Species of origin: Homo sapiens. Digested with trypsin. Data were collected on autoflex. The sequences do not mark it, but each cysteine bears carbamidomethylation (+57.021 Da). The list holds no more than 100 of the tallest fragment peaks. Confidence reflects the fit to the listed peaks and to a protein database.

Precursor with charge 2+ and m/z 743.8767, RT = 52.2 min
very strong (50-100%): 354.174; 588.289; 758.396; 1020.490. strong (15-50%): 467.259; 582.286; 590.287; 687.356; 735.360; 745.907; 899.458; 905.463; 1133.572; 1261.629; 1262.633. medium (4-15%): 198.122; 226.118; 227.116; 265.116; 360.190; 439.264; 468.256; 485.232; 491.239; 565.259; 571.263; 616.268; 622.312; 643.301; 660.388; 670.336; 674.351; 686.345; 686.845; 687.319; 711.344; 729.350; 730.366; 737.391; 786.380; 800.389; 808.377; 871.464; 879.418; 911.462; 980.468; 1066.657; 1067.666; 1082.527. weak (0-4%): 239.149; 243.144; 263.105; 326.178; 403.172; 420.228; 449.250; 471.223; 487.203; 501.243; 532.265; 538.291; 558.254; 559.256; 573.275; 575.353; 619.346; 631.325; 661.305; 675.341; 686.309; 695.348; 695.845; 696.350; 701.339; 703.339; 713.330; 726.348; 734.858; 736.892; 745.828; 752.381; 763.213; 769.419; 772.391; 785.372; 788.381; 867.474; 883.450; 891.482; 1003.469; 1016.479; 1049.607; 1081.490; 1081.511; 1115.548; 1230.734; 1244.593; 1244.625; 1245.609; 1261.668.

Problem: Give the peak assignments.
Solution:
491.24,y4
588.29,y5
687.36,y6
758.40,y7
905.46,y8
1020.49,y9
1133.57,y10
1261.63,y11
631.33,y11^2
695.35,y12^2
226.12,b2
354.17,b3
467.26,b4
582.29,b5
729.35,b6
800.39,b7
899.46,b8
403.17,y3-17
571.26,y5-17
670.34,y6-17
1003.47,y9-17
622.31,y11-18^2
686.35,y12-18^2
449.25,b4-18
565.26,b5-17
711.34,b6-18
198.12,a2
326.18,a3
439.26,a4
772.39,a7
871.46,a8
735.36,p-17^2
485.23,int. QQID
686.85,y12-18^2+i
695.85,y12^2+i
696.35,y12^2+2i
1262.63,y11+i

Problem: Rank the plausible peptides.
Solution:
- PQQIDFAVPANMR [very strong]

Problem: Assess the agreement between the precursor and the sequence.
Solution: Compared with the calculated m/z (743.8772), the error amounts to -0.7 ppm.